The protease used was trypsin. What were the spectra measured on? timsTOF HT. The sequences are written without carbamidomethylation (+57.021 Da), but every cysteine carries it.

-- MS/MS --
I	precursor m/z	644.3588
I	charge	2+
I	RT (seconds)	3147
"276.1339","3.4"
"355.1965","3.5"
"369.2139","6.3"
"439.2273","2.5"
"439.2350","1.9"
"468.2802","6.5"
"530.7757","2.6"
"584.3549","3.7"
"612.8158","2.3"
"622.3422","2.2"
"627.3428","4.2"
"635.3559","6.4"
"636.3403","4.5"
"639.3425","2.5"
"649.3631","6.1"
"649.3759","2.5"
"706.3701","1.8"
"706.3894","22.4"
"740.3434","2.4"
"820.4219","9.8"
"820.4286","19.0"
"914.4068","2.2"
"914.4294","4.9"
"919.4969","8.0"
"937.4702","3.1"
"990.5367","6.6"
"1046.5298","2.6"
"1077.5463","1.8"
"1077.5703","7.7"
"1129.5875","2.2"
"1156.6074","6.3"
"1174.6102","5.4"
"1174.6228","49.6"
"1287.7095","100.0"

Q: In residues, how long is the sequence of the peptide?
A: 12 residues in total.

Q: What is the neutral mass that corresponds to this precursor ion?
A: By the relation M = (m/z − 1.00728) × 2, M is 1286.703 Da.

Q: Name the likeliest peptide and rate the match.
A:
1. LPSAVNGPIYTR | 0.99

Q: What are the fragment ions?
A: int. PSAV at 355.20; b4 at 369.21; y3 at 439.23; b5 at 468.28; y10-NH3^2 at 530.78; parent-H2O^2 at 635.36; b7 at 639.34; y5 at 649.36; y6 at 706.39; y7 at 820.43; y8 at 919.50; y9 at 990.54; y10 at 1077.57; y11-H2O at 1156.61; y11 at 1174.62; parent at 1287.71

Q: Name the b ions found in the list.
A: b4, b5 and b7.

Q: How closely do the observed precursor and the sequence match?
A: The calculated m/z is 644.3564, so the error is +3.7 ppm.

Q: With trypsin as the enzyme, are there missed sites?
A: There are none.